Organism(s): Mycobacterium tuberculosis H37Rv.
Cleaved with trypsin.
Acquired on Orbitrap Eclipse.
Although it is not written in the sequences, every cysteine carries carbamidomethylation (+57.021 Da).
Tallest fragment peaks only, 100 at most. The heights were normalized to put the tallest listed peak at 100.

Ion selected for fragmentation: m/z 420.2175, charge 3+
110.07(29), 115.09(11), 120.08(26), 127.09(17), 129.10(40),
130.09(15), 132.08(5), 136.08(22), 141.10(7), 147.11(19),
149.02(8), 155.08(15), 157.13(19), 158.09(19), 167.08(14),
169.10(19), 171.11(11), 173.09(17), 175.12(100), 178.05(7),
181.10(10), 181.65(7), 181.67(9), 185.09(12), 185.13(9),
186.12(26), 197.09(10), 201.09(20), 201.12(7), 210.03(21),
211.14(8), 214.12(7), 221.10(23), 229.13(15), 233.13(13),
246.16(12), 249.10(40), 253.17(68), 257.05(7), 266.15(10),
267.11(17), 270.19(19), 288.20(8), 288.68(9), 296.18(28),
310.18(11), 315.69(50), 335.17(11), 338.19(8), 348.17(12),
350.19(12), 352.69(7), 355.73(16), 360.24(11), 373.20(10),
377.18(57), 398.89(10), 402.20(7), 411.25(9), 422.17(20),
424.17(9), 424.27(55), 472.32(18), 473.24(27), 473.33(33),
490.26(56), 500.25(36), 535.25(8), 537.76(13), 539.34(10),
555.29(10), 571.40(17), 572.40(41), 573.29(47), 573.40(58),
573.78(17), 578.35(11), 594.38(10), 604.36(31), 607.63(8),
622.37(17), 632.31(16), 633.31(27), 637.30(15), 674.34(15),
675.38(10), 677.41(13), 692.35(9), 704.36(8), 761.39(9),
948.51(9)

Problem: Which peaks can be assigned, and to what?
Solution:
- 157.13: a2
- 158.09: y1-NH3
- 175.12: y1
- 185.13: b2
- 315.69: y5++
- 373.20: y6++
- 473.24: y8++
- 537.76: y9++

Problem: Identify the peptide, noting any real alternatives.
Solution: IAEAEDLGERR (prob. 99%)

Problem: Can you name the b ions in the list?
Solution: b2.